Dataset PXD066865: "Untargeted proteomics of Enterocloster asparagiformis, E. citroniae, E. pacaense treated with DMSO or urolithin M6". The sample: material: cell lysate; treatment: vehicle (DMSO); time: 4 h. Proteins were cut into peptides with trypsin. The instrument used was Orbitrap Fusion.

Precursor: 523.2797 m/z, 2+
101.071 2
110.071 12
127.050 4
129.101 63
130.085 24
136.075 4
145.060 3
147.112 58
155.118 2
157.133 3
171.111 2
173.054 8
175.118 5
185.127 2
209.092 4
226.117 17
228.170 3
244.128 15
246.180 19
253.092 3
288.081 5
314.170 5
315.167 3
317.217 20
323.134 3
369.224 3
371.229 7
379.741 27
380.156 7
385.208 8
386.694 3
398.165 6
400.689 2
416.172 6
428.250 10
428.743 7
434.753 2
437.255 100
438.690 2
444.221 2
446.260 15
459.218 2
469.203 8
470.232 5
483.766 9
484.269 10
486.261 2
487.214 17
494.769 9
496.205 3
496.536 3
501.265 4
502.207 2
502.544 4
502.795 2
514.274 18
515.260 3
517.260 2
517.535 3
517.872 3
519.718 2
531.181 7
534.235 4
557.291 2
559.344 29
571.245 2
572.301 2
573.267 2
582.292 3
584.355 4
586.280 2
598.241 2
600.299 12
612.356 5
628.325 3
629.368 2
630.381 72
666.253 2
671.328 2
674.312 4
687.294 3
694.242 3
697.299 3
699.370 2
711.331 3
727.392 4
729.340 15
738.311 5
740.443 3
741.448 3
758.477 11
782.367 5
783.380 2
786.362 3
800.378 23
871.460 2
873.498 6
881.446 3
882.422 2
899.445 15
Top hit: GDDKAIEAVK
Confidence in the match: confident, 99%
Competing matches: none
Modifications: none; Error: -0.3 ppm; Backbone bonds with an ion: 9 of 9
Explained peaks: y8++ at 437.26 | y6 at 630.38 | y1-H2O at 129.10 | y1 at 147.11 | y5 at 559.34 | y7++ at 379.74 | y1-NH3 at 130.09 | b8 at 800.38 | y3 at 317.22 | y2 at 246.18 | prec-H2O++ at 514.27 | b5 at 487.21 | b9 at 899.45 | y4 at 446.26 | b7 at 729.34 | int. DK at 244.13 | b6 at 600.30 | y7 at 758.48 | y4-H2O at 428.25 | y9++ at 494.77 | int. AIEA at 385.21 | b5-H2O at 469.20 | b2 at 173.05 | y8-NH3++ at 428.74 | y7-NH3++ at 371.23 | b4-H2O at 398.17 | y8 at 873.50 | b3 at 288.08 | b8-H2O at 782.37 | int. AIE at 314.17 | a2 at 145.06 | int. DKA at 315.17 | y7-NH3 at 741.45 | y2-H2O at 228.17 | int. AI-CO at 157.13 | b7-H2O at 711.33 | b6-H2O at 582.29 | int. AI at 185.13 | b9-NH3 at 882.42 | a6 at 572.30 | a5 at 459.22 | b8++ at 400.69 | int. AV at 171.11